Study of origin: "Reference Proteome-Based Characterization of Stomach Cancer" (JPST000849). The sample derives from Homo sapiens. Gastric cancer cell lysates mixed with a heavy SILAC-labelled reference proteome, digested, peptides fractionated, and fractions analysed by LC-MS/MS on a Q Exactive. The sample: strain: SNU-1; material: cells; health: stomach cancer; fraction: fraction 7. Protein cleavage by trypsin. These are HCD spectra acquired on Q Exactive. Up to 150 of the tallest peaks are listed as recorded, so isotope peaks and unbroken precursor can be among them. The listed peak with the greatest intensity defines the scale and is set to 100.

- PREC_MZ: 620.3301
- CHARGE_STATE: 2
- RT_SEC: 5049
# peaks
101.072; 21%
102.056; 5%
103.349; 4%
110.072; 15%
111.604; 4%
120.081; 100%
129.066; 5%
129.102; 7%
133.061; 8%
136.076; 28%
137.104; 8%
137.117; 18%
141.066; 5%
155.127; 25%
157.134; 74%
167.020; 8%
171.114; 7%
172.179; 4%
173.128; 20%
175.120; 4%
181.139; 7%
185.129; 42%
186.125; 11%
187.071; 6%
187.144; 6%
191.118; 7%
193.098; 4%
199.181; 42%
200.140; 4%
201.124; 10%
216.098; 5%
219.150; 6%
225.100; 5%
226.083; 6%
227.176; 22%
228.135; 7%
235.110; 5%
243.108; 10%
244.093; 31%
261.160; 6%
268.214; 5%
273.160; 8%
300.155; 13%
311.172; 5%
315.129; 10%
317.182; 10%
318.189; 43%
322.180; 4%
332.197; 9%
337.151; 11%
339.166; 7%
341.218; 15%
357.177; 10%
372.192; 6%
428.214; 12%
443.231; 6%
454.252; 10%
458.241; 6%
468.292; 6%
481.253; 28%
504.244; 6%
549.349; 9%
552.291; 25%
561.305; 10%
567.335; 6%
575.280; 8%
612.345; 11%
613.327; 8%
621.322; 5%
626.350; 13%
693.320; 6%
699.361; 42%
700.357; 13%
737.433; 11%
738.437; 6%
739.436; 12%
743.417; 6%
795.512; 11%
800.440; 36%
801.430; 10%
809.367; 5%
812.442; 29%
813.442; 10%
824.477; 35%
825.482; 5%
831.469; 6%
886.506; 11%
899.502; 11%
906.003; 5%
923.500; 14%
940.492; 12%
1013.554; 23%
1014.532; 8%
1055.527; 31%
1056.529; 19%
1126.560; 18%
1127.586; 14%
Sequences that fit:
1. LADQIFAYYK(+8) [confident]
Molecular formula: C54[13C]6H86N10[15N]2O16
Monoisotopic mass: 1238.6427 Da
Error: +2.4 ppm
Share of listed intensity explained: 50%
Bonds covered: 9 of 9
Assigned peaks:
101.072	imm Q
120.081	imm F
136.076	imm Y
137.117	y1-18
155.127	y1
157.134	a2
185.129	b2
187.071	internal-AD
216.098	internal-DQ-28
235.110	internal-AY
244.093	internal-DQ
261.160	internal-IF
300.155	b3
315.129	internal-ADQ
318.189	y2
332.197	internal-IFA
357.177	internal-DQI
428.214	b4
481.253	y3
504.244	internal-DQIF
552.291	y4
699.361	y5
812.442	y6
813.442	y6+i
940.492	y7
1055.527	y8
1056.529	y8+i
1126.560	y9